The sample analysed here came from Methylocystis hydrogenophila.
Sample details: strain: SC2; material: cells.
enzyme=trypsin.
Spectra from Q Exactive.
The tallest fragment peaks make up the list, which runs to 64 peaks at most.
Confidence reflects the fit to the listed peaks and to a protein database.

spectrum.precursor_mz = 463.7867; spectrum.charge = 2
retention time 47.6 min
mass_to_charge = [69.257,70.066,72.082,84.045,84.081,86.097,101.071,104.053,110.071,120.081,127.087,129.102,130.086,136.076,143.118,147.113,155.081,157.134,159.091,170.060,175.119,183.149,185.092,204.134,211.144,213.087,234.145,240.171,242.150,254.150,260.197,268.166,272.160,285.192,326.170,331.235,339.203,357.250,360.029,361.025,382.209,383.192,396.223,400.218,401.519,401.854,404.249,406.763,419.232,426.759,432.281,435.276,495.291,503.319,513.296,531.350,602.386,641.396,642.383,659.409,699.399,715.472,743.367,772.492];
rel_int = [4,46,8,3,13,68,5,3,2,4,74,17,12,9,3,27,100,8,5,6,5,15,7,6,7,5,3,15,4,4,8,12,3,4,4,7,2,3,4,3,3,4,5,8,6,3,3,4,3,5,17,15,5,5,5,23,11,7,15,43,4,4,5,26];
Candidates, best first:
#1 GPIQVTAIK 99%
PTMs: none
Calculated monoisotopic mass: 925.5597 Da
Mass error: -0.9 ppm
Matched intensity: 81%
Backbone bonds with an ion: 8 of 8
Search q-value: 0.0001
Source protein: Glyceraldehyde-3-phosphate dehydrogenase (gap, A0ABX6ELL7)
Residues: 72-80
Observed mass: 925.559 Da
Order not shown by the fragments: none
Fragment ions: 147.113 = y1, 260.197 = y2, 331.235 = y3, 432.281 = y4, 531.350 = y5, 659.409 = y6, 772.492 = y7, 435.276 = y8++, 155.081 = b2, 268.166 = b3, 396.223 = b4, 495.291 = b5, 129.102 = y1-H2O, 130.086 = y1-NH3, 641.396 = y6-H2O, 642.383 = y6-NH3, 426.759 = y8-NH3++, 127.087 = a2, 240.171 = a3, 183.149 = int PI-CO, 211.144 = int PI, 242.150 = int IQ, 254.150 = int VTA-H2O, 272.160 = int VTA, 339.203 = int PIQ, 400.218 = int QVTA, 70.066 = P immonium, 72.082 = V immonium, 84.045 = Q-NH3 immonium, 84.081 = K-NH3 immonium, 86.097 = L/I immonium, 101.071 = Q immonium
Further peaks fit a co-eluting peptide: DPIVVTVGK [z=2] - 204.134 = y2, 213.087 = b2, 326.170 = b3, 404.249 = y4, 503.319 = y5, 602.386 = y6, 715.472 = y7